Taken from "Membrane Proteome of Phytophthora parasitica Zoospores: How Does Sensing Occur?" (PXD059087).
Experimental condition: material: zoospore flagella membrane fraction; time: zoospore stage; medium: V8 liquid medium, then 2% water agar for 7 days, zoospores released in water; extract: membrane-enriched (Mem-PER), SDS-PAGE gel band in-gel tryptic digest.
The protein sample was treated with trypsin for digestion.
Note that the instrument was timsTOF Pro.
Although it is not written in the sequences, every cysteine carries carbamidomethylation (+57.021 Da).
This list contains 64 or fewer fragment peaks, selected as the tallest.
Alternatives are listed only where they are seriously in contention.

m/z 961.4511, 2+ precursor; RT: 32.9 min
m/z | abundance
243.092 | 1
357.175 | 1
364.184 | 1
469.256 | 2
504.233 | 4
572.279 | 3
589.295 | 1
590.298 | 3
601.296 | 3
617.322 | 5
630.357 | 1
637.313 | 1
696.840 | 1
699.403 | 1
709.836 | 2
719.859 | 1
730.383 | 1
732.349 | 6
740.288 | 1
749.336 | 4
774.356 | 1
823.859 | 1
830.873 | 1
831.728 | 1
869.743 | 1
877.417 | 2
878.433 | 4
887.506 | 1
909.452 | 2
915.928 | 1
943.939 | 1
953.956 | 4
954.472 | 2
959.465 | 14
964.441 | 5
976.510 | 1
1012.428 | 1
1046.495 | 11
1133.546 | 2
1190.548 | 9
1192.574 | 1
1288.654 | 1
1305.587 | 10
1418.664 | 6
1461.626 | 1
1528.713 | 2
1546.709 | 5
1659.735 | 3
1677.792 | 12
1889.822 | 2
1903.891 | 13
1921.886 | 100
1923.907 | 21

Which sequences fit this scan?
MLMQLDGSSPICEDIGR (very high)

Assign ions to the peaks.
1921.89 (precursor), 959.47 (y8), 1046.50 (y9), 1305.59 (y12), 1190.55 (y11), 732.35 (b6), 1418.66 (y13), 617.32 (b5), 1546.71 (y14), 504.23 (b4), 749.34 (y6), 1659.74 (y15-H2O), 1133.55 (y10), 709.84 (y13^2), 1528.71 (y14-H2O), 589.30 (y5), 830.87 (y15-NH3^2)

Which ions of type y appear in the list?
y5, y6, y8, y9, y10, y11, y12, y13 and y14.

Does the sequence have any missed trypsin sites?
No missed cleavages.